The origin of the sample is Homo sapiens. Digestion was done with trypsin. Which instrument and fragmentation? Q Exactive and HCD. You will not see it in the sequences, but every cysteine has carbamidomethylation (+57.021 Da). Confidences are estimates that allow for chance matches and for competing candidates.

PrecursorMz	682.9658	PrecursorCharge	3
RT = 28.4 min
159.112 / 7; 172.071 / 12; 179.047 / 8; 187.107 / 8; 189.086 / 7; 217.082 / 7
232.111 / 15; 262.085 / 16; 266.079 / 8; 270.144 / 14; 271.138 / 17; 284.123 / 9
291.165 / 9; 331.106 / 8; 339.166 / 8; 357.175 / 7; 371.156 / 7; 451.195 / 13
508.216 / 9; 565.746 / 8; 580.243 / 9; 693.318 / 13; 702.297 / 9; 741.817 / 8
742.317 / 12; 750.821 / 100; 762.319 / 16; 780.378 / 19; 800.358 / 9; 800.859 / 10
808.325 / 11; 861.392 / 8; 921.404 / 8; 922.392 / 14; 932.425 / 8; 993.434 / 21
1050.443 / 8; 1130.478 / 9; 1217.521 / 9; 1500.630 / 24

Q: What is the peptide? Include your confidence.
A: VSTCVPGESHANDLECSGK (high)

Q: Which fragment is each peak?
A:
ion	m/z
y14(2+)	750.82
y14	1500.63
y9	993.43
int. TC	262.09
b3-18	270.14
y8	922.39
y4	451.20
y6	693.32
y14-17(2+)	742.32
y15(2+)+i	800.86
y3	291.17
y15(2+)	800.36
y10	1130.48
int. PGESH	508.22
y13(2+)	702.30
y5	580.24
y11	1217.52
int. PGE	284.12
y14-18(2+)	741.82
y10(2+)	565.75
b2	187.11
int. ES	217.08
int. ST	189.09
int. PGES	371.16
a2	159.11

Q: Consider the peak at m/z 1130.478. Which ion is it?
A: m/z 1130.478 is labelled y10, which refers to the last 10 residues (HANDLECSGK), charge 1+.